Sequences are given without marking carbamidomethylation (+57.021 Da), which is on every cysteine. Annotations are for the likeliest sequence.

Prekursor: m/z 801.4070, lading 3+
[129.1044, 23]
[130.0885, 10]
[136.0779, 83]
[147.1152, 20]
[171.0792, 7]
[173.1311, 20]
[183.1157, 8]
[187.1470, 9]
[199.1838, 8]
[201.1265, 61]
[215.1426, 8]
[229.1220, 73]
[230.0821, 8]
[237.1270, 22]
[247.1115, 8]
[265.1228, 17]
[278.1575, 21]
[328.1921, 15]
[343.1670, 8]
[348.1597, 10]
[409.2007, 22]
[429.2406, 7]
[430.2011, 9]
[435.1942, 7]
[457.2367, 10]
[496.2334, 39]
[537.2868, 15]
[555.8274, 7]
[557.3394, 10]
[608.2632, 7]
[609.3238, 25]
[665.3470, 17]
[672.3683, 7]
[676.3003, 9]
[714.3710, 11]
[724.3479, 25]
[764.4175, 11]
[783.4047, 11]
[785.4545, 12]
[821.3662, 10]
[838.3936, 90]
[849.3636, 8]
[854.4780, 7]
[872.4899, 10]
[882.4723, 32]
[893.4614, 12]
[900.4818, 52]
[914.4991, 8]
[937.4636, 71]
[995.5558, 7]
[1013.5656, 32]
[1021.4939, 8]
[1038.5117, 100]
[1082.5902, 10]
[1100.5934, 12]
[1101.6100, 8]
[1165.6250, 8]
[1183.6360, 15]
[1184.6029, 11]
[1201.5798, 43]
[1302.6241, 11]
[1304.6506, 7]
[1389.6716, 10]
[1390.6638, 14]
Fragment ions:
- 147.1152: y1
- 278.1575: y2
- 409.2007: y3
- 496.2334: y4
- 609.3238: y5
- 724.3479: y6
- 838.3936: y7
- 937.4636: y8
- 1038.5117: y9
- 1201.5798: y10
- 1302.6241: y11
- 1389.6716: y12
- 229.1220: b2
- 328.1921: b3
- 457.2367: b4
- 900.4818: b8
- 1013.5656: b9
- 1100.5934: b10
- 129.1044: y1-18
- 130.0885: y1-17
- 821.3662: y7-17
- 1021.4939: y9-17
- 783.4047: b7-18
- 882.4723: b8-18
- 995.5558: b9-18
- 1082.5902: b10-18
- 1183.6360: b11-18
- 201.1265: a2
- 429.2406: a4
- 872.4899: a8
- 230.0821: internal ND
- 237.1270: internal TY-28
- 247.1115: internal TY-18
- 265.1228: internal TY
- 343.1670: internal NDL
- 430.2011: internal TVND
- 136.0779: immonium Y
- 1390.6638: y12 isotope
Sequence: VEVEKESVLSTYTVNDLSMMK 99%
Elemental formula: C103H172N24O37S2
Calculated mass: 2401.1757 Da
Precursor mass error: +9.8 ppm
Share of listed intensity explained: 81%
Backbone bonds with an ion: 16 of 20
Protein match: Carnosine N-methyltransferase (CARNMT1, Q8N4J0)
Residues: 375-395
Protein's organism: Homo sapiens
Order taken from the database: V1-E2, K5-V8

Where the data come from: Species of origin: Homo sapiens. The protease here was trypsin. Fragmentation was carried out by HCD.